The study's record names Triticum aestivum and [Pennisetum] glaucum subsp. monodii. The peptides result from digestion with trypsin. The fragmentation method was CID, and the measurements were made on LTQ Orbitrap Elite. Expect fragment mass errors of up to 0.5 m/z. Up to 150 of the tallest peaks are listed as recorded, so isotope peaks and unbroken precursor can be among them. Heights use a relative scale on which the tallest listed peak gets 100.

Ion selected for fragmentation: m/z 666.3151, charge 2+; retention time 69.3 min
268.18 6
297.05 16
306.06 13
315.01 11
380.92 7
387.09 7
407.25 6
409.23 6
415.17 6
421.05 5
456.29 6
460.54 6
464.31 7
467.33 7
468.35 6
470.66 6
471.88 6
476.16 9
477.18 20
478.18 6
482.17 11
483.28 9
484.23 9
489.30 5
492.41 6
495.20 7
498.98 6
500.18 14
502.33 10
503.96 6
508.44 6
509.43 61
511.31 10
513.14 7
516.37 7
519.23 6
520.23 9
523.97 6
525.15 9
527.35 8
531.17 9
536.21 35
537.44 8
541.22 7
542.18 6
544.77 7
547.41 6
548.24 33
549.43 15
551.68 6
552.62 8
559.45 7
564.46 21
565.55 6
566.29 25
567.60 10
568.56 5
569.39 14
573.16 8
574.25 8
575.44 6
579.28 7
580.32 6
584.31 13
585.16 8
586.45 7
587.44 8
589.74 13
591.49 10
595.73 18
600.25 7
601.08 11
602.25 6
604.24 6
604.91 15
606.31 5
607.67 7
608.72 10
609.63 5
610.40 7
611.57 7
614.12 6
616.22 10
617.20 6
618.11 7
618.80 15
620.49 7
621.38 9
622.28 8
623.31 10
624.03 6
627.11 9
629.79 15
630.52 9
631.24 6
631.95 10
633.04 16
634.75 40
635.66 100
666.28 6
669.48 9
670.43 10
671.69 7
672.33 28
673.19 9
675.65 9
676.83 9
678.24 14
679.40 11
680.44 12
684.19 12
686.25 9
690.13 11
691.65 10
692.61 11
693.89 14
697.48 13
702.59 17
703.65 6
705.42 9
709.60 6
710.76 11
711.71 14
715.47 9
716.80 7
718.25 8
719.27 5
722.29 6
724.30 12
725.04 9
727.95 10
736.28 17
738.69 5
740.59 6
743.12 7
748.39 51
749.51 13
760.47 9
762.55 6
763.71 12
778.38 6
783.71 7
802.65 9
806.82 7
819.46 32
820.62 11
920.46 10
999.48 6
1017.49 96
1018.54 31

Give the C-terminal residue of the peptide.
Arginine (R)

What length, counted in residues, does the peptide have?
12 residues in total.

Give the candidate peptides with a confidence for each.
EGQPTAIVDDMR
How sure: 99%

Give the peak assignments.
536.21	y4
748.39	y6
819.46	y7
920.46	y8
1017.49	y9
509.43	y9^2+
584.31	b6
519.23	y4-17
999.48	y9-18
297.05	b3-18
495.20	b5-18
566.29	b6-18
778.38	b8-18
749.51	y6 M+1
820.62	y7 M+1
1018.54	y9 M+1

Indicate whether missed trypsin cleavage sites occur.
Missed sites: 0.

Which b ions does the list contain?
b6.

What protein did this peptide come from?
Eukaryotic translation initiation factor 6 (LOC123187796, W5C7G6, Triticum aestivum), residues 226 to 237; it is shared, with other genes numbering 1.

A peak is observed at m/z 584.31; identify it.
For m/z 584.31, the assignment is b6: the first 6 residues (EGQPTA), charge 1+.